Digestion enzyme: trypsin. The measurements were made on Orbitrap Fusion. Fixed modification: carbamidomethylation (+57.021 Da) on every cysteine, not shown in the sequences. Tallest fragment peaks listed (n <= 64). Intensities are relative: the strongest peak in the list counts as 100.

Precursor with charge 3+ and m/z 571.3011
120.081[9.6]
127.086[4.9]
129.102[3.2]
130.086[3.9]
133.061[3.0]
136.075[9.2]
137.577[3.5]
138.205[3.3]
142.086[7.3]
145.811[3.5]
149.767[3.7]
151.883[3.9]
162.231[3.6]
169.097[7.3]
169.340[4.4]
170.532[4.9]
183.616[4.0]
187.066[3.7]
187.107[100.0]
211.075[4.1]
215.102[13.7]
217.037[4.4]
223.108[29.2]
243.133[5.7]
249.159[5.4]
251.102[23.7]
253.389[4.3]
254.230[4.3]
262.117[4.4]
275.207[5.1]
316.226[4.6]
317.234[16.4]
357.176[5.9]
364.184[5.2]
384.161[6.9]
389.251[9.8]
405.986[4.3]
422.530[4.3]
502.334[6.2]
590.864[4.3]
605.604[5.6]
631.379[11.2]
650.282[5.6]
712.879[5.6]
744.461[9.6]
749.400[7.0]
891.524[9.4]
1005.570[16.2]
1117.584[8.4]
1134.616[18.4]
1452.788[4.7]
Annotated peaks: imm F at 120.08, y1-H2O at 129.10, y1-NH3 at 130.09, imm Y at 136.08, a2 at 187.11, b2 at 215.10, int SY-CO at 223.11, int IE at 243.13, int SY at 251.10, int NF at 262.12, y2 at 275.21, int IEN at 357.18, int SYI at 364.18, y3 at 389.25, y4 at 502.33, y5 at 631.38, y6 at 744.46, y12 2+ at 749.40, y7 at 891.52, y8 at 1005.57, y9-NH3 at 1117.58, y9 at 1134.62
Possible peptides:
* DVSYIENFIEINKK: very high, 99%
Elemental formula: C78H122N18O25
Calculated monoisotopic mass: 1710.8829 Da
Explained intensity: 68%
Cleavages seen: 9 of 13
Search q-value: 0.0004
Neutral mass: 1710.881 Da
Residues the ladder does not order: D1-V2, S3-I5